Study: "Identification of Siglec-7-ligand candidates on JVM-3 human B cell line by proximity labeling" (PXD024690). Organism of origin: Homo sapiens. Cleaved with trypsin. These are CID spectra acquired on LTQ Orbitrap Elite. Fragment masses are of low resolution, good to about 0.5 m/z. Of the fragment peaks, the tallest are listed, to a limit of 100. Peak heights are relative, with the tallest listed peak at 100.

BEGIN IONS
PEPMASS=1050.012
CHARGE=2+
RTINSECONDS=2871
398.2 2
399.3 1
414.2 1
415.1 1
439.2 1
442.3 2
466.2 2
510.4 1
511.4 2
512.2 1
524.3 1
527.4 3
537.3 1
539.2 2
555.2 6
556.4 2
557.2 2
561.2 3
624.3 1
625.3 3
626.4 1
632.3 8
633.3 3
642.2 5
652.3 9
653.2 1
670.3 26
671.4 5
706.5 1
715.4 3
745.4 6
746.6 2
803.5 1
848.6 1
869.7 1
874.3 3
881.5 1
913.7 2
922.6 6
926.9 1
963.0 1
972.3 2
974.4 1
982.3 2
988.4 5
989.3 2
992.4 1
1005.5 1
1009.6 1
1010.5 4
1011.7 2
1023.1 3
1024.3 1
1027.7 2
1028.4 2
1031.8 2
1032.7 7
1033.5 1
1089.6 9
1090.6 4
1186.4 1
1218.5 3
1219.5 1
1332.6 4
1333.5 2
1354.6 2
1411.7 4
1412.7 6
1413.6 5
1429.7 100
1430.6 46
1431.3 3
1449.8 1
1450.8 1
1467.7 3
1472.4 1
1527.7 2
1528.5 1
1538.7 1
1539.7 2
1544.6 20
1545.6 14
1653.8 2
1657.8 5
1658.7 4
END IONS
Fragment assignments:
527.4: a4
555.2: b4
556.4: b4+i
561.2: y5
632.3: y6
633.3: y6+i
652.3: b5-18
670.3: b5
671.4: b5+i
715.4: y13(2+)
745.4: y7
874.3: y8
922.6: y16(2+)
988.4: y9
989.3: y9+i
1010.5: b8
1011.7: b8+i
1089.6: y10
1090.6: y10+i
1218.5: y11
1219.5: y11+i
1332.6: y12
1333.5: y12+i
1411.7: y13-18
1412.7: y13-17
1413.6: y13-17+i
1429.7: y13
1430.6: y13+i
1467.7: b12
1527.7: y14-17
1528.5: y14-17+i
1544.6: y14
1545.6: y14+i
1657.8: y15
1658.7: y15+i
Peptide: [Formyl]-KVWLDPNETNEIANANSR (prob. 85%)
Mods: formylation on the N-terminus | Chemical formula: C89H139N27O32 | Matched intensity: 79% | Bonds covered: 12 of 17 | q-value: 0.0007